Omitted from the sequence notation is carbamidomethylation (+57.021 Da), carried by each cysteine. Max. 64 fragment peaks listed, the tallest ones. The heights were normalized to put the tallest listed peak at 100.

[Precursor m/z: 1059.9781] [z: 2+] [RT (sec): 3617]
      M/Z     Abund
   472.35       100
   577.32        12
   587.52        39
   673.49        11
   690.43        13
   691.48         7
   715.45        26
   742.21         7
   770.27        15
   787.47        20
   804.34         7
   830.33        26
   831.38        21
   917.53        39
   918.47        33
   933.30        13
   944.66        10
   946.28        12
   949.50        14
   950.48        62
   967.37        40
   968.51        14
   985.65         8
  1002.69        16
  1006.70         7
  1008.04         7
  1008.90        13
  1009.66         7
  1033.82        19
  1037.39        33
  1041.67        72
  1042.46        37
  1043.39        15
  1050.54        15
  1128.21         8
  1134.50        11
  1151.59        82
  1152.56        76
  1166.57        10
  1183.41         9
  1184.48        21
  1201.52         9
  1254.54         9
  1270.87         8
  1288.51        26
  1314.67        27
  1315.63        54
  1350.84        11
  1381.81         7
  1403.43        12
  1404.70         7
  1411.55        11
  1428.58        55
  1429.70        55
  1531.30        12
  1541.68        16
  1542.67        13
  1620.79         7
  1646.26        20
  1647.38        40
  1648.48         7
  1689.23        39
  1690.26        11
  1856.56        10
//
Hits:
* NWEFLNYSFSDQDPISR via the M+1 peak, 0.90
Modifications: none; Elemental formula: C96H132N24O31; Bond coverage: 10 of 16; Observed mass: 2117.942 Da (M+1 peak); Residues the ladder does not order: W2-F4, S8-F9, P14-R17
Peaks accounted for:
472.35 → y4
587.52 → y5
715.45 → y6
830.33 → y7
917.53 → y8
1151.59 → y10
1314.67 → y11
1428.58 → y12
1541.68 → y13
1002.69 → y16(2+)
577.32 → b4
690.43 → b5
804.34 → b6
967.37 → b7
1201.52 → b9
1288.51 → b10
1403.43 → b11
1134.50 → y10-17
673.49 → b5-17
787.47 → b6-17
949.50 → b7-18
950.48 → b7-17
1184.48 → b9-17
1050.54 → prec-18(2+)
691.48 → b5 13C
968.51 → b7 13C
1429.70 → y12 13C
1542.67 → y13 13C

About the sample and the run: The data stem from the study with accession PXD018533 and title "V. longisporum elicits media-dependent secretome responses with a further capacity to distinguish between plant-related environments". Organism: Verticillium longisporum. Experimental condition: strain: Vl43; material: culture supernatant (exoproteome); medium: simulated xylem medium; time: 4 days in test medium after 4 days pre-culture. Proteolysis was carried out with trypsin. Recorded with CID fragmentation (instrument: LTQ Orbitrap Velos). Fragments were measured at unit resolution, so match them within 0.5 m/z.